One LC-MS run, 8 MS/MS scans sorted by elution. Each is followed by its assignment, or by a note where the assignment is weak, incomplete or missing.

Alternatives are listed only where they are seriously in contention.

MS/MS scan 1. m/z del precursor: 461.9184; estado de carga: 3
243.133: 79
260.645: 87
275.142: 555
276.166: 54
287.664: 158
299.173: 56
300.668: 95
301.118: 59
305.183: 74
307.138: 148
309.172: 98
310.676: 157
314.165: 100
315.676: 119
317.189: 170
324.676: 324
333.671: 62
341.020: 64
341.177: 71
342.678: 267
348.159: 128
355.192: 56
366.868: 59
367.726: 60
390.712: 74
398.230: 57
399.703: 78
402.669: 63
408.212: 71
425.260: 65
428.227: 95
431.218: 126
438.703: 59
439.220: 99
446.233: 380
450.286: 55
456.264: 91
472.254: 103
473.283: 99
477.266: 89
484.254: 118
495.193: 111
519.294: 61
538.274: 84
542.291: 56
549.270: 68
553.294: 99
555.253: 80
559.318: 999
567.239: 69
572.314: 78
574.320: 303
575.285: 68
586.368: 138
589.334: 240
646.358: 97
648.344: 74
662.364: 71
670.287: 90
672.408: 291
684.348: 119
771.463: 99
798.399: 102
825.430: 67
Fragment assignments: [(317.189, "y3"), (446.233, "y4"), (559.318, "y5"), (672.408, "y6"), (771.463, "y7"), (307.138, "b5++"), (825.430, "b7"), (428.227, "y4-H2O"), (542.291, "y5-NH3"), (648.344, "b6-CH4SO"), (348.159, "b6-NH3++")]
Proposed sequence: HKAEM[+15.9949]VILEAAR
Confidence: 90%
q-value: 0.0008

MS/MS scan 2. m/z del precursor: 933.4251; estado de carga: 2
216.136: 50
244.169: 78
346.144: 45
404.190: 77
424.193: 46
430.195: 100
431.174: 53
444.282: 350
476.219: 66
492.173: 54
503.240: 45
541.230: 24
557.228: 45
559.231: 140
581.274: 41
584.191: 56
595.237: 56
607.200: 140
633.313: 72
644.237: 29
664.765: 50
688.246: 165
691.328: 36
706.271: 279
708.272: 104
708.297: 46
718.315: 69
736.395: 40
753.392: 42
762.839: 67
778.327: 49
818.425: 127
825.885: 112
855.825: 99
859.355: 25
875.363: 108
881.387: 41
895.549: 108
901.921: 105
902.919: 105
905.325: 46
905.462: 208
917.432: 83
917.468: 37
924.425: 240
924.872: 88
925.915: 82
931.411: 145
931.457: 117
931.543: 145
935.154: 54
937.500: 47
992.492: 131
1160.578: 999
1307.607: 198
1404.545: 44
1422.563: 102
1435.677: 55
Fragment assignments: [(444.282, "y4"), (818.425, "y8"), (905.462, "y9"), (992.492, "y10"), (1160.578, "y12"), (1307.607, "y13"), (1435.677, "y14"), (431.174, "b4"), (559.231, "b5"), (706.271, "b6"), (1422.563, "b14"), (216.136, "y2-H2O"), (875.363, "y17-NH3++"), (541.230, "b5-H2O"), (1404.545, "b14-H2O"), (924.425, "prec-H2O++"), (492.173, "int. DTQM[+15.9949]")]
Proposed sequence: VDDTQM[+15.9949]PASSTGSEPLSK
Confidence: 90%
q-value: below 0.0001

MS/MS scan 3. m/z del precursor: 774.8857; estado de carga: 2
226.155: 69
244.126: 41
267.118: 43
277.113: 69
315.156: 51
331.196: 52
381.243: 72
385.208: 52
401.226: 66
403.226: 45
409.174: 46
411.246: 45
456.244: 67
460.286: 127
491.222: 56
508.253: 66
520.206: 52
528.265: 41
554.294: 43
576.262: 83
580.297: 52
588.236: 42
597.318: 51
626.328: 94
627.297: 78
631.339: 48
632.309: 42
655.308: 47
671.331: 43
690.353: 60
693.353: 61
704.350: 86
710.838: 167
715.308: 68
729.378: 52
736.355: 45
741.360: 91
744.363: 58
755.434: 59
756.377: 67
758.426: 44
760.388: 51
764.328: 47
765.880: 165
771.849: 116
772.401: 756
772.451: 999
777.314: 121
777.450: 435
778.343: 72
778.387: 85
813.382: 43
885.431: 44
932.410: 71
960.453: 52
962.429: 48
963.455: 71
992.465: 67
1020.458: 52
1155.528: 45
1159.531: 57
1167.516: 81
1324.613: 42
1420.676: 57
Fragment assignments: [(460.286, "y4"), (704.350, "y6"), (1020.458, "y9"), (1167.516, "y10"), (1420.676, "y13"), (710.838, "y13++"), (226.155, "b2"), (765.880, "prec-H2O++")]
Proposed sequence: KPGVFSNDEDALTR
Confidence: 65%
Runners-up: KPGVFSNDEDAITR, 25%
I/L variants: identical fragment masses.

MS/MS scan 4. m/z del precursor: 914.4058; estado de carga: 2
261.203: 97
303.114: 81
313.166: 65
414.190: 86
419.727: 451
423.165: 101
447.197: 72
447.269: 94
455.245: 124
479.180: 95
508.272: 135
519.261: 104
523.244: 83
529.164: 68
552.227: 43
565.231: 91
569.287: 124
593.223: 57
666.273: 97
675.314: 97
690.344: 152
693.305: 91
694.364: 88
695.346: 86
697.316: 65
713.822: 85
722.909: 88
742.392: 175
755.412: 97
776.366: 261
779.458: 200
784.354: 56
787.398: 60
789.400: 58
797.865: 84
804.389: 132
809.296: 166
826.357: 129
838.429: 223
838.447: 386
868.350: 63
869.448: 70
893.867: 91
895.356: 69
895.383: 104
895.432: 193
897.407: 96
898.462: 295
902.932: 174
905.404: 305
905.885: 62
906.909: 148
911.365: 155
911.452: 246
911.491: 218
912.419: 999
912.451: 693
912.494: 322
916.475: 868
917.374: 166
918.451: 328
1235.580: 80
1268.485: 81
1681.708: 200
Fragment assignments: [(804.389, "y6"), (1235.580, "y10"), (675.314, "y11++"), (479.180, "b4"), (593.223, "b5"), (809.296, "b7"), (1268.485, "b11"), (1681.708, "b14"), (905.404, "prec-H2O++"), (905.885, "prec-NH3++")]
Proposed sequence: FSDENTDSKEDNWLK
Confidence: 90%
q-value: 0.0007

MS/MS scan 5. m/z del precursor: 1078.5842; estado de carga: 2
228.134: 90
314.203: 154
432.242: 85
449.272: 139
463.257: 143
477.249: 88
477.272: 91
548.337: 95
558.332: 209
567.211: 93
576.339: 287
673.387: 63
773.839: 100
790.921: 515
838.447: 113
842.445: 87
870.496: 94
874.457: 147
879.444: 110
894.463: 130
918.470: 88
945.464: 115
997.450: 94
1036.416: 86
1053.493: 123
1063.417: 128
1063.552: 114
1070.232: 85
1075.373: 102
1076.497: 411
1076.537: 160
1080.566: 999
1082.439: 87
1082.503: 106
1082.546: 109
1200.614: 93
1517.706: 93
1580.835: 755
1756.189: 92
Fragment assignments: [(1200.614, "y11"), (1580.835, "y15"), (790.921, "y15++"), (314.203, "b3"), (477.272, "b4"), (576.339, "b5"), (673.387, "b6"), (558.332, "b5-H2O")]
Proposed sequence: SILYVPPVSPSGKDDIVNQK
Confidence: 90%
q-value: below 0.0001

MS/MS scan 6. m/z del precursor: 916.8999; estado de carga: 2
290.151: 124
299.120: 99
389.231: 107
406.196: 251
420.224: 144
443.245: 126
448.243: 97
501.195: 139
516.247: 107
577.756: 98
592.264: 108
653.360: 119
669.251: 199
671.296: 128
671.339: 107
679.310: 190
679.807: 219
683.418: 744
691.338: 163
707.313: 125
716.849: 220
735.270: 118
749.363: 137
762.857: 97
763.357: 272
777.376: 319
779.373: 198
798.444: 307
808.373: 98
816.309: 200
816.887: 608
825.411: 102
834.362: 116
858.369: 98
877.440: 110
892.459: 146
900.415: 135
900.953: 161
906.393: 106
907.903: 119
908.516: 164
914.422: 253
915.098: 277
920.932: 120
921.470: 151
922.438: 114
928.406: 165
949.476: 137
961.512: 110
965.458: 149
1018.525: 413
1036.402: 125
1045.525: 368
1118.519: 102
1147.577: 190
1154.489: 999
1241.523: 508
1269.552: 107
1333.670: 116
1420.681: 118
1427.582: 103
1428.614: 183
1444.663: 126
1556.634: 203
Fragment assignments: [(420.224, "y3"), (928.406, "y7"), (1154.489, "y9"), (577.756, "y9++"), (1241.523, "y10"), (1427.582, "y11"), (1556.634, "y12"), (406.196, "b3"), (679.310, "b5"), (907.903, "prec-H2O++"), (516.247, "int. LEWS"), (735.270, "int. PENC[+57.0215]YA")]
Proposed sequence: YLEWSPENC[+57.0215]YAWSK
Confidence: 90%
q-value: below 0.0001

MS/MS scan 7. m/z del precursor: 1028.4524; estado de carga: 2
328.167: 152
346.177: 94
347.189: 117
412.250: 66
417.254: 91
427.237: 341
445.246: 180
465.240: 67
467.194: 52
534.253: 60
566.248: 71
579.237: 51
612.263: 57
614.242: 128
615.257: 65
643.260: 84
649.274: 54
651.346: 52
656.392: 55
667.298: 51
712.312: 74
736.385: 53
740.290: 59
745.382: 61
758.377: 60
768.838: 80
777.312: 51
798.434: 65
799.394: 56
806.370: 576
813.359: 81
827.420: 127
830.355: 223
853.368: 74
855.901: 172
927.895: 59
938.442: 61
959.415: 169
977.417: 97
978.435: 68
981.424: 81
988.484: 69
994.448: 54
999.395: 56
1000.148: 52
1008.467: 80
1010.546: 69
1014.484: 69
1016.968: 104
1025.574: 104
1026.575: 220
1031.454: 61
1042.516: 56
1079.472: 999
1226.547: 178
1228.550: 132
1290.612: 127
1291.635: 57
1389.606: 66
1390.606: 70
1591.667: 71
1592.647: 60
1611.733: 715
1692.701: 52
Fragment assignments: [(347.189, "y3"), (740.290, "y6"), (853.368, "y7"), (1079.472, "y9"), (1226.547, "y10"), (1389.606, "y11"), (1591.667, "y13"), (1692.701, "y14"), (465.240, "b4"), (667.298, "b6"), (830.355, "b7"), (977.417, "b8"), (346.177, "b3-H2O"), (534.253, "b5-H2O"), (649.274, "b6-H2O"), (959.415, "b8-H2O"), (1390.606, "y11 M+1")]
Proposed sequence: VTYTSDYFPELM[+15.9949]DMAEK
Confidence: 50%
Runners-up: VTYTSDYFPELMDM[+15.9949]AEK, 45%
The doubt is over which residue is modified.

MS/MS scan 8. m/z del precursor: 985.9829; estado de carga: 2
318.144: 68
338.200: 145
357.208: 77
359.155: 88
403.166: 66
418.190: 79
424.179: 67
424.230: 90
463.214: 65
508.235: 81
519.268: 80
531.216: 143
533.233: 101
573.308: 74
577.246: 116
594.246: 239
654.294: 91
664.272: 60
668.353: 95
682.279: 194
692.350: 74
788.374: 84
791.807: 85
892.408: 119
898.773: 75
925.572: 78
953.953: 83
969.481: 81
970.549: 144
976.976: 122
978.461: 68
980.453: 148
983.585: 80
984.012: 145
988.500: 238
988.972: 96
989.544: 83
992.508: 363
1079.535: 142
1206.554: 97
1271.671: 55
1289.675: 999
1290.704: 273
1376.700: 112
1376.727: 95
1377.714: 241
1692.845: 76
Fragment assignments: [(992.508, "y8"), (1079.535, "y9"), (1289.675, "y11"), (1376.700, "y12"), (1692.845, "y16"), (682.279, "b7"), (892.408, "b9"), (519.268, "y4-NH3"), (1271.671, "y11-H2O"), (577.246, "b6-H2O"), (664.272, "b7-H2O"), (976.976, "prec-H2O++")]
Proposed sequence: FMTSGASPLSPEVMEFLK
Confidence: 90%
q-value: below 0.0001

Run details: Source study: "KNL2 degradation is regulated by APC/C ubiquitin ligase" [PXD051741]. Source species: Arabidopsis thaliana. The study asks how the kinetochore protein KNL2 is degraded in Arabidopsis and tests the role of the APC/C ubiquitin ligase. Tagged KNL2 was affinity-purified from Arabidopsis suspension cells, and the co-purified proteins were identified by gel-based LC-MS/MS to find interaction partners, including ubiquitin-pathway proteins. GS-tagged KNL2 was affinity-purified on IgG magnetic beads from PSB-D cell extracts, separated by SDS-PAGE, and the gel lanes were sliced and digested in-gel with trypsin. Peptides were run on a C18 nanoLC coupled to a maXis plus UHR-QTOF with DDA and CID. Recorded for this sample: extract: IgG bead affinity purification, in-gel tryptic digest. The protease here was trypsin. Which instrument? maXis.